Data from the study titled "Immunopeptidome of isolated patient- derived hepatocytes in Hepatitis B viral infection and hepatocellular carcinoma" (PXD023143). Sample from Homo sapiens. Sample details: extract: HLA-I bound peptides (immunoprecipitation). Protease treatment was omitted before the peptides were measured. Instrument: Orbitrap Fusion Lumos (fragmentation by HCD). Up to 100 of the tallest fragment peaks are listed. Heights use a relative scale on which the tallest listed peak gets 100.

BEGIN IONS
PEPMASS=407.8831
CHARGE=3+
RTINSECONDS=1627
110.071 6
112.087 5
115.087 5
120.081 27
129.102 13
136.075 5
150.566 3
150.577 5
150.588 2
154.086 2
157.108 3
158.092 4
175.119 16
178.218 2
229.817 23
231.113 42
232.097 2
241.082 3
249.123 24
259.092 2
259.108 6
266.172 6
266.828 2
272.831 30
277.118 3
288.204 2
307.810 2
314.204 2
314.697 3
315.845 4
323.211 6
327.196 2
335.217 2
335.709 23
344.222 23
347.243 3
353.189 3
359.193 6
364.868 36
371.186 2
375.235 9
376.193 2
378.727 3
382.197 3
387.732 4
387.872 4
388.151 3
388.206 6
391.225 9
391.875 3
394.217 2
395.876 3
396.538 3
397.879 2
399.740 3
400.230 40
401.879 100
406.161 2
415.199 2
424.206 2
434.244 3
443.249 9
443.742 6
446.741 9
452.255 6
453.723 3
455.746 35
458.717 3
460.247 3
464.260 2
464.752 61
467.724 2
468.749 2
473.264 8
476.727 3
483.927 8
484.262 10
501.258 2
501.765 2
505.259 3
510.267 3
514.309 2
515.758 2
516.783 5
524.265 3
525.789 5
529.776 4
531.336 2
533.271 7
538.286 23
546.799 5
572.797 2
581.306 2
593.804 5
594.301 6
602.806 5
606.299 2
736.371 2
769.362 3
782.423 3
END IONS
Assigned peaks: 112.09 immonium R-17, 120.08 immonium F, 157.11 y1-18, 158.09 y1-17, 175.12 y1, 241.08 internal-EE-18, 249.12 a2, 259.09 internal-EE, 259.11 b2-18, 266.17 y4^2, 272.83 y6^3, 277.12 b2, 288.20 y2, 315.85 y7^3, 335.22 y5-18^2, 335.71 y5-17^2, 344.22 y5^2, 364.87 y8^3, 375.24 y3, 388.15 b3-18, 399.74 y6-18^2, 400.23 y6-17^2, 401.88 prec-18^3, 406.16 b3, 415.20 b6-18^2, 424.21 b6^2, 458.72 b7-18^2, 464.26 y7-18^2, 464.75 y7-17^2, 467.72 b7^2, 473.26 y7^2, 514.31 y4-17, 524.27 b8^2, 531.34 y4, 538.29 y8-17^2, 546.80 y8^2
Possible sequences:
1) EFEERRSLR	secure, 99%
Mods: none; Molecular formula: C51H84N18O17; Theoretical neutral mass: 1220.6262 Da; Mass error: +1.1 ppm; Share of listed intensity explained: 59%; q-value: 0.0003; Protein's organism: Homo sapiens; Observed mass: 1220.627 Da; Order not fixed by the main ion series: none